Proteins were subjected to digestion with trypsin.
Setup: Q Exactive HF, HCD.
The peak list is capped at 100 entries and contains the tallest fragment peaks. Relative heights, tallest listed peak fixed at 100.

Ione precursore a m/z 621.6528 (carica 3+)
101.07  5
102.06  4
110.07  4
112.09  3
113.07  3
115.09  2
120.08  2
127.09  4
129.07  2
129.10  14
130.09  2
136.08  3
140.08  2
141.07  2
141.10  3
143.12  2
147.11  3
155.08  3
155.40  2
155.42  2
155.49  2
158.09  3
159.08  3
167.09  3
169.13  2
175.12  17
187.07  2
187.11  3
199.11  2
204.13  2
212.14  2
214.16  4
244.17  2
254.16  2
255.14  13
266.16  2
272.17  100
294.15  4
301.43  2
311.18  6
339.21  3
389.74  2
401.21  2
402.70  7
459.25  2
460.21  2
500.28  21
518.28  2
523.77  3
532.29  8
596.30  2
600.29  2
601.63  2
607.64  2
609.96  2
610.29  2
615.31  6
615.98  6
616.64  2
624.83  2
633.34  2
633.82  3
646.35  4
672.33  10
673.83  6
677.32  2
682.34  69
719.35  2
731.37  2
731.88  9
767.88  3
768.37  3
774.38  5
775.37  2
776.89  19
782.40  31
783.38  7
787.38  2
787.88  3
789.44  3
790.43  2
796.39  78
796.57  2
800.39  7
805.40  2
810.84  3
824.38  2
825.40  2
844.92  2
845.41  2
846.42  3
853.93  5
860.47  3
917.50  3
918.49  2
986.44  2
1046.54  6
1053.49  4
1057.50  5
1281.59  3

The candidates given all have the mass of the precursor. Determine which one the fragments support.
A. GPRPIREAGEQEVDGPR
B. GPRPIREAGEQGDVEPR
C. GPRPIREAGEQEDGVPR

It's B: GPRPIREAGEQGDVEPR. Per candidate, the matched b and y ions number 14 for A, 18 for B and 13 for C.

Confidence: 99%
Annotated peaks: 101.07 Imm-Q, 102.06 Imm-E, 112.09 Imm-R-NH3, 127.09 a2, 129.07 int(AG), 155.08 b2, 158.09 y1-NH3, 159.08 int(GE-CO), 175.12 y1, 187.07 int(GE), 254.16 y2-H2O, 255.14 y2-NH3, 272.17 y2, 294.15 b3-NH3, 311.18 b3, 339.21 b6^2+, 401.21 y3, 459.25 b9-NH3^2+, 500.28 y4, 523.77 b10-NH3^2+, 532.29 b10^2+, 615.31 y5, 615.98 parent-NH3^3+, 624.83 b12^2+, 672.33 y6, 673.83 b13-NH3^2+, 682.34 b13^2+, 719.35 y13-H2O^2+, 731.88 b14^2+, 767.88 y14-H2O^2+, 768.37 y14-NH3^2+, 776.89 y14^2+, 787.38 b15-H2O^2+, 787.88 b15-NH3^2+, 789.44 b7-NH3, 796.39 b15^2+, 800.39 y7, 844.92 b16^2+, 846.42 y15-NH3^2+, 860.47 b8-NH3, 917.50 b9-NH3, 986.44 y9, 1046.54 b10-NH3